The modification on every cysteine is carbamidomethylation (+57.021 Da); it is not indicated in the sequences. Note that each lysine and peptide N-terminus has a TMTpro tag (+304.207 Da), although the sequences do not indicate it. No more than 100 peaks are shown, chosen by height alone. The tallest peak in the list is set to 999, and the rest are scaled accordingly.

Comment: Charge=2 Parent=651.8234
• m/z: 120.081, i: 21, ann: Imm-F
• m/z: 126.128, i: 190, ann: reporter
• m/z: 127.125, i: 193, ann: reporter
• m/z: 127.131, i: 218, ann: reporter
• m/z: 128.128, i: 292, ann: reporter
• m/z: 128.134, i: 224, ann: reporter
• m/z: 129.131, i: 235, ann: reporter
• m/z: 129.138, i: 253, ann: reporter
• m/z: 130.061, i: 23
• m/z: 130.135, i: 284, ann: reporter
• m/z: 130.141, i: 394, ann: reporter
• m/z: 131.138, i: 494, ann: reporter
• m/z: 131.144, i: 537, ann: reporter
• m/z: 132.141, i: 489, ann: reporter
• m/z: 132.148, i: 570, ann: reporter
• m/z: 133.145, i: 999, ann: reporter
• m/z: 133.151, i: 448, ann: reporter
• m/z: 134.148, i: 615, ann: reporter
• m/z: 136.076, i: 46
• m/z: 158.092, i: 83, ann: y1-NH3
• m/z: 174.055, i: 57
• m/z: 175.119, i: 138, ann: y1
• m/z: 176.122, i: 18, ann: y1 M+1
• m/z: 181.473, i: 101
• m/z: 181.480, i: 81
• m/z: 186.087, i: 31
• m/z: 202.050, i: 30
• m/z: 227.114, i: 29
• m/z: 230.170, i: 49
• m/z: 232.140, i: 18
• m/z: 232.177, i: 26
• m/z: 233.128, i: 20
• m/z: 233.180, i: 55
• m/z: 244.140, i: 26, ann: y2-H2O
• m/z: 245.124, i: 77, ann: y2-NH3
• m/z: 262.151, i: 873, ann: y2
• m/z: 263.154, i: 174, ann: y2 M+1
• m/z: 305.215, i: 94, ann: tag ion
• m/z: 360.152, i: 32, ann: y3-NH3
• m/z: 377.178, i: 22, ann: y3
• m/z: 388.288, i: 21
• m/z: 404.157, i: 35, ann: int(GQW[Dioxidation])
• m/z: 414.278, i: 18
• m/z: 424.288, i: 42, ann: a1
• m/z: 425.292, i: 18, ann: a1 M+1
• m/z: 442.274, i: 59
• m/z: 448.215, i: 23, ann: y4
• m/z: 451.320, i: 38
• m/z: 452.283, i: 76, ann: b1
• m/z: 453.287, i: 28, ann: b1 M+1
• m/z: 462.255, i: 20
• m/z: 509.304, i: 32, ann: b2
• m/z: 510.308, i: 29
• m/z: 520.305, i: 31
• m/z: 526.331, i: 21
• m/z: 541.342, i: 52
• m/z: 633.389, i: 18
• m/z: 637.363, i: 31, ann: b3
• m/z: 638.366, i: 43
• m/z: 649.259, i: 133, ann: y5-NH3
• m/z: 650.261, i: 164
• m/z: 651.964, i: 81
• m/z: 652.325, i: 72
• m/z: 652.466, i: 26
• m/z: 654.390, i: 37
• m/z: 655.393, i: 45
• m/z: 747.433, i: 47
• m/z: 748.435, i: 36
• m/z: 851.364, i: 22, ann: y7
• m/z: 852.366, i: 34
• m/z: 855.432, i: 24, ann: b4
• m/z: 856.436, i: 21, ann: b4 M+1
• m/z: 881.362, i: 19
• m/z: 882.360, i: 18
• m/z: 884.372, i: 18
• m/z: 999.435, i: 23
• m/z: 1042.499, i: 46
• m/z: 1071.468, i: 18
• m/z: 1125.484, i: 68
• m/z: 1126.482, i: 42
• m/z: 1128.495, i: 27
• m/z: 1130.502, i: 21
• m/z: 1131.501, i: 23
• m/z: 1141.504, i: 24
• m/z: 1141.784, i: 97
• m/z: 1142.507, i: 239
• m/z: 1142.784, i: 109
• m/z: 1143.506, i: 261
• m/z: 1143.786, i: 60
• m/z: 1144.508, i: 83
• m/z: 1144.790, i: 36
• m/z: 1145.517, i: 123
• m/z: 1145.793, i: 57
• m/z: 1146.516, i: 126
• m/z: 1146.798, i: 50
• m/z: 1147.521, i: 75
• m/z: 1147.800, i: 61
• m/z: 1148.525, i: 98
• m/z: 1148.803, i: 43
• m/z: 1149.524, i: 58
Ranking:
1) FGQW[Dioxidation]ADSR (prob. 90%)
Mass error: -0.2 ppm; Share of listed intensity explained: 71%; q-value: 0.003; Observed mass: 1301.632 Da; Residues whose order the peaks leave open: none

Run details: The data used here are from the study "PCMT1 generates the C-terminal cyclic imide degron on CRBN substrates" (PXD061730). Organisms in this study: Homo sapiens and Mus musculus. Recorded for this sample: run type: fraction series; material: hippocampus; tmt channels: wild type and Crbn knockout mice (4 each); fraction: 14. The proteins were cleaved with trypsin. Note that the data were acquired on Orbitrap Eclipse with HCD fragmentation.